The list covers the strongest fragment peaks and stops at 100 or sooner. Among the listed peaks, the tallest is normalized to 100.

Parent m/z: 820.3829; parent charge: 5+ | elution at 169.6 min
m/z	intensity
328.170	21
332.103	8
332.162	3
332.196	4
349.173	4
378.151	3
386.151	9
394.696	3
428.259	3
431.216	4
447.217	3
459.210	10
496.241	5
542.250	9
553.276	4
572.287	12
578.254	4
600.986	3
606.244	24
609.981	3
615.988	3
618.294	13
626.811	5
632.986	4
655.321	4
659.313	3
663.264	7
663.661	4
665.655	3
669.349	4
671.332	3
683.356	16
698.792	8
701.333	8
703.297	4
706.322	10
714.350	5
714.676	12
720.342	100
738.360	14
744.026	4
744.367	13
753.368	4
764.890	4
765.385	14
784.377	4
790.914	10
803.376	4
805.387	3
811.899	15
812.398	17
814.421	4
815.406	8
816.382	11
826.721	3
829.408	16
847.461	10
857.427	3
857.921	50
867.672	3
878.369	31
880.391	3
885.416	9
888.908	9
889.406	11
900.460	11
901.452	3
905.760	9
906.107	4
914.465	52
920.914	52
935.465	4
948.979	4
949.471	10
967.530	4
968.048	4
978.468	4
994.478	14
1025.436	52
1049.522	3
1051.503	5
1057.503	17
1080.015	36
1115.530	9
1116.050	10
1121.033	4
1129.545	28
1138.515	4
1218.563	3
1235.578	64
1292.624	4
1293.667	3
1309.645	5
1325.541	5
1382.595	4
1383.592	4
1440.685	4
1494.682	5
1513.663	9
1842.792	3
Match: TRAFITHSGSHGIYEGIC(+57.02)NGVPMVMM(+15.99)PLFGDQMDNAK
Assignment confidence: 0.80
Alternative assignments: TRAFITHSGSHGIYEGIC(+57.02)NGVPMVM(+15.99)MPLFGDQMDNAK, probability 0.15
Localization is not certain.
Precursor neutral mass: 4096.878 Da
Assignments for the leading candidate: 328.170 VPM internal; 332.103 C(+57.02)NG internal; 332.196 y3; 378.151 VMM(+15.99) internal; 447.217 y4; 459.210 PMVM internal; 553.276 b15^3+; 572.287 b16^3+; 578.254 y5; 606.244 PMVMM(+15.99) internal; 609.981 b17^3+; 618.294 y11^2+; 626.811 b12^2+; 683.356 b13^2+; 701.333 b19^3+; 703.297 PMVMM(+15.99)P internal; 706.322 y6; 720.342 b20^3+; 753.368 b21^3+; 764.890 b14^2+; 829.408 b15^2+; 857.921 b16^2+; 878.369 y8; 888.908 y16-64^2+; 889.406 y16-64^2+ isotope; 906.107 b25^3+; 914.465 b17^2+; 920.914 y16^2+; 994.478 b18^2+; 1025.436 y9; 1051.503 b19^2+; 1080.015 b20^2+; 1121.033 b21-17^2+; 1129.545 b21^2+; 1138.515 y10; 1218.563 y11-17; 1235.578 y11; 1382.595 y12; 1383.592 y12 isotope; 1513.663 y13

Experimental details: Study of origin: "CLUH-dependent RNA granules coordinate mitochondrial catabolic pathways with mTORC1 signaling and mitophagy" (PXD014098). The sample was obtained from Mus musculus. Experimental condition: material: primary hepatocytes; genotype: liver-specific Cluh knockout. Digestion was done with trypsin. The fragmentation method was HCD, and the measurements were made on Q Exactive.